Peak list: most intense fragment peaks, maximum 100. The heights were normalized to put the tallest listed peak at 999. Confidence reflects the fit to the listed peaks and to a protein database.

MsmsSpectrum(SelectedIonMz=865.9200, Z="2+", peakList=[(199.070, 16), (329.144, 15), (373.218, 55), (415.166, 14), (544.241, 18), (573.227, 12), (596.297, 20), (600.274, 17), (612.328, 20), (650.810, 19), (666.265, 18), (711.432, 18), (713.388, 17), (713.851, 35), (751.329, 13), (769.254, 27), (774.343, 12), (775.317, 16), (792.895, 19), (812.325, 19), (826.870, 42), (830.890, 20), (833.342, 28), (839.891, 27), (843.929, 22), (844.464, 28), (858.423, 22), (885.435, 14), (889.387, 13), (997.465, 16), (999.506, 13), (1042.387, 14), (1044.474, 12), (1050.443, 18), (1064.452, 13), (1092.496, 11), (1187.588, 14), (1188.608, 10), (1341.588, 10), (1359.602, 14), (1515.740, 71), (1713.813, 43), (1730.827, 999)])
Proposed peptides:
1. NTAQETNQKDEVPTR (high, 90%)
Modifications: none
Monoisotopic mass: 1729.8231 Da
Precursor mass error: +1.4 ppm
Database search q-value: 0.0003
Protein: Sperm microtubule inner protein 11 (Spmip11, Q8CDT5)
Neutral mass: 1729.825 Da
Order not fixed by the main ion series: N1-T2, A3-E5, T6-Q8, K9-V12, P13-R15
Peak identities: 199.070 = b2-NH3 | 373.218 = y3 | 544.241 = b5 | 713.851 = y12-H2O^2 | 844.464 = y7 | 997.465 = b9-H2O | 1187.588 = y10 | 1341.588 = b12-NH3 | 1515.740 = y13 | 1730.827 = p

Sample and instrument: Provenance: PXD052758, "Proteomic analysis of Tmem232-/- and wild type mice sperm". Origin (species): Mus musculus. Sample conditions: material: sperm from caudal epididymis; time: 8 weeks old; multiplexed genotypes: Tmem232 knockout and wild type. enzyme=trypsin. The data come from timsTOF Pro. The peak lists were processed by MaxQuant, which moves fragments of known charge to their 1+ m/z.